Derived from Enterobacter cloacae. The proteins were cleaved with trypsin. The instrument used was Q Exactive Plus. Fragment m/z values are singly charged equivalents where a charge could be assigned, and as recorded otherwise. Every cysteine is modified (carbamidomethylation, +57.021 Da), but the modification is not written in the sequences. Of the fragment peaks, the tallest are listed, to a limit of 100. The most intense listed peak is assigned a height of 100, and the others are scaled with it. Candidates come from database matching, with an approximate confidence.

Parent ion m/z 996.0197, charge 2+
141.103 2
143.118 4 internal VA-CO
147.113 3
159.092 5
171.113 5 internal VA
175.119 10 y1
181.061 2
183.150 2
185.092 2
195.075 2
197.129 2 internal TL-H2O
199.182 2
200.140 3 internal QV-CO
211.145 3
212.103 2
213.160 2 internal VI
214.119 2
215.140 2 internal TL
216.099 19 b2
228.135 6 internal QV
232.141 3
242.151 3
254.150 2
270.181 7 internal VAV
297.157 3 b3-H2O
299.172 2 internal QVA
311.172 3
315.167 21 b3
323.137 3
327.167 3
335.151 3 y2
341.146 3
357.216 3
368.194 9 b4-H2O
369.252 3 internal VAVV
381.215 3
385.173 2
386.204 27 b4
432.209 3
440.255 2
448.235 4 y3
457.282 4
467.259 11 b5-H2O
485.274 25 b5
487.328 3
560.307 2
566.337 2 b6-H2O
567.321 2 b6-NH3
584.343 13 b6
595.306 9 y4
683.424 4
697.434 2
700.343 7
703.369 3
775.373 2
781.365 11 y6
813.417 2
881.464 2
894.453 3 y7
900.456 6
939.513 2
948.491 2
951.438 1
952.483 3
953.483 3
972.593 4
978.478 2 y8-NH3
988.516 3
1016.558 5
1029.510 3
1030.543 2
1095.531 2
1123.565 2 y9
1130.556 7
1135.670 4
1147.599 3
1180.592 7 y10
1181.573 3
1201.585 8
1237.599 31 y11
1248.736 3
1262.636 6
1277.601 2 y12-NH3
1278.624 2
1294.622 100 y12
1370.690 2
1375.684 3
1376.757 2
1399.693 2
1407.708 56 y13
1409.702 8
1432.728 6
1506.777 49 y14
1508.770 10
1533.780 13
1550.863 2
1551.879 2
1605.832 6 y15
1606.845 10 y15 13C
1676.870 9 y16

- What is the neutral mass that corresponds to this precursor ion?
  1990.025 Da, found by subtracting 1.00728 from the m/z and multiplying the difference by 2.

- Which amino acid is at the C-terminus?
  Arginine (R)

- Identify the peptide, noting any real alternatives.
  #1 SQVAVVIGGGQTLGEFLCR: 0.99